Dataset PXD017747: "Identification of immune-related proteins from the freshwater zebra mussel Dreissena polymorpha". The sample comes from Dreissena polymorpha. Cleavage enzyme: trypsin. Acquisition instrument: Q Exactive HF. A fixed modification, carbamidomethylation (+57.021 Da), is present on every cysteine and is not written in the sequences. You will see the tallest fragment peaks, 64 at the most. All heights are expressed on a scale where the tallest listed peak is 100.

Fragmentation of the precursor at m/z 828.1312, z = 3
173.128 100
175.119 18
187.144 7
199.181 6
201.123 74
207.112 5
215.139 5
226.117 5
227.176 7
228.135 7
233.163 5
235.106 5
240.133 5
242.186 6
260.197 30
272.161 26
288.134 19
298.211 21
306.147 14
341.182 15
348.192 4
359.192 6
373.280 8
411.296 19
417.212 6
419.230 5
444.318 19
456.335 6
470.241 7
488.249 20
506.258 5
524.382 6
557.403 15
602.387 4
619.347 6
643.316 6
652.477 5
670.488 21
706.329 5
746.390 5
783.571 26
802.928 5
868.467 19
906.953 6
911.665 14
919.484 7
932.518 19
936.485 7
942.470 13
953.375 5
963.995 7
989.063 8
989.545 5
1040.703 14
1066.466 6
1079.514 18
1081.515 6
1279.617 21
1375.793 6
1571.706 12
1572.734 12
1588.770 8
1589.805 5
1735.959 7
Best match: SLASFIKGDTSGDYEKLLLALIK
Conf.: 99%
Monoisotopic mass: 2481.3730 Da; Cleavages seen: 17 of 22; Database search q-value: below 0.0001; From protein: Annexin (DPMN_098065, A0A9D4R6A9); Species: Dreissena polymorpha; Precursor neutral mass: 2481.372 Da
Fragment ions: 260.197: y2; 373.280: y3; 187.144: y3 2+; 444.318: y4; 557.403: y5; 670.488: y6; 783.571: y7; 911.665: y8; 456.335: y8 2+; 1040.703: y9; 602.387: y10 2+; 1375.793: y12; 1735.959: y16; 868.467: y16 2+; 932.518: y17 2+; 989.063: y18 2+; 201.123: b2; 272.161: b3; 359.192: b4; 506.258: b5; 619.347: b6; 919.484: b9; 1279.617: b13; 1571.706: b15; 906.953: b17 2+; 242.186: y2-H2O; 341.182: b4-H2O; 488.249: b5-H2O; 173.128: a2; 199.181: int(LL-CO); 207.112: int(SF-CO); 227.176: int(LL); 235.106: int(SF); 288.134: int(ASF-H2O); 298.211: int(LLA); 306.147: int(ASF); 348.192: int(SFI); 411.296: int(LLLA); 419.230: int(LASF)